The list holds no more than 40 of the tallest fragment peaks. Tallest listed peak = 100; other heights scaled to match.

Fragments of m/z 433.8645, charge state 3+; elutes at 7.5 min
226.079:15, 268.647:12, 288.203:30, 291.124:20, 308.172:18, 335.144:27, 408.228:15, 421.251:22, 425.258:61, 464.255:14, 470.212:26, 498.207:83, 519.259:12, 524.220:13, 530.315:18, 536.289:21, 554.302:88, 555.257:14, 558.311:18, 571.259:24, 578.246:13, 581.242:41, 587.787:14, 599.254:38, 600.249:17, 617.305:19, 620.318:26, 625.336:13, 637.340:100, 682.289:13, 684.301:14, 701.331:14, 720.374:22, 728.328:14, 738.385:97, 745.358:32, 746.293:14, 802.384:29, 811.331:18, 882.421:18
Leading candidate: HT[-18.0106]NYTM[+15.9949]EHIR - high
PTMs: dehydration on T2 and oxidation on M6 | Chemical formula: C55H82N18O17S | Precursor error: -8.4 ppm | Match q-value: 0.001 | Order not shown by the fragments: H1-N3, I9-R10
Interpreted peaks:
ion	m/z
y2	288.203
y3	425.258
y4	554.302
y5	701.331
y6	802.384
b3	335.144
b4	498.207
b5	599.254
b6	746.293
y3-NH3	408.228
y4-H2O	536.289
y4-H2O 2+	268.647
y5-CH4SO	637.340
y5-NH3	684.301
y6-CH4SO	738.385
b5-H2O	581.242
b5-H2O 2+	291.124
b6-CH4SO	682.289
b7-CH4SO	811.331
a4	470.212
a5	571.259

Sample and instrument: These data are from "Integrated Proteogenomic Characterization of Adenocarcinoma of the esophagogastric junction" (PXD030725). Taxonomy: Homo sapiens. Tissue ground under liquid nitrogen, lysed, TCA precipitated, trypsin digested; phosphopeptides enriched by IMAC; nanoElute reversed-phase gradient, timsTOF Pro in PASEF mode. Experimental condition: material: esophagogastric junction tissue. Digested with trypsin.